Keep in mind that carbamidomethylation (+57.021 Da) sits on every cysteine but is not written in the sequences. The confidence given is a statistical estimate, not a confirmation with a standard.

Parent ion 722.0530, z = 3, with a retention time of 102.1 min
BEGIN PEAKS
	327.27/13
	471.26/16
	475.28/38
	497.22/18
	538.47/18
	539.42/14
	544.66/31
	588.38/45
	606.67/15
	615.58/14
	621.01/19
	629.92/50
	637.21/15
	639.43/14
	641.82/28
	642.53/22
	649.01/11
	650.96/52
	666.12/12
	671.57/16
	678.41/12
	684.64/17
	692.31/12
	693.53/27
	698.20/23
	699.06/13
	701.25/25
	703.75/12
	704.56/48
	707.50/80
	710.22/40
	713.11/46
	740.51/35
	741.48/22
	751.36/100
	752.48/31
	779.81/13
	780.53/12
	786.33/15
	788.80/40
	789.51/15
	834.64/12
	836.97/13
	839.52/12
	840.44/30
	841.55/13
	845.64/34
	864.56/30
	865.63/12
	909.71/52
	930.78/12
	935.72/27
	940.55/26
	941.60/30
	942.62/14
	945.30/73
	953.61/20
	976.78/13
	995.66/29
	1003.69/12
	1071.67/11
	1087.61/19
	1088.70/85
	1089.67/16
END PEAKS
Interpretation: KLVDMNQIETGAIYIQATR
Estimated probability: 99%
Modifications: none; Theoretical neutral mass: 2163.1358 Da; Source protein: D-alanine aminotransferase (dat, P63511); Neutral mass: 2163.137 Da; Order not shown by the fragments: K1-E9, T10-G11
Marked peaks:
* 475.28 = y(4)
* 588.38 = y(5)
* 615.58 = b(11) 2+
* 650.96 = b(12) 2+
* 707.50 = b(13) 2+
* 751.36 = y(6)
* 752.48 = y(6) isotope
* 788.80 = b(14) 2+
* 845.64 = b(15) 2+
* 864.56 = y(7)
* 865.63 = y(7) isotope
* 909.71 = b(16) 2+
* 945.30 = b(17) 2+
* 995.66 = b(18) 2+
* 1071.67 = b(9)

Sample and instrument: The specimen is from Staphylococcus aureus subsp. aureus str. Newman. Peptides were generated by digestion with trypsin. Fragment ions were generated by CID. Low-resolution MS/MS; allow 0.5 m/z on fragment masses.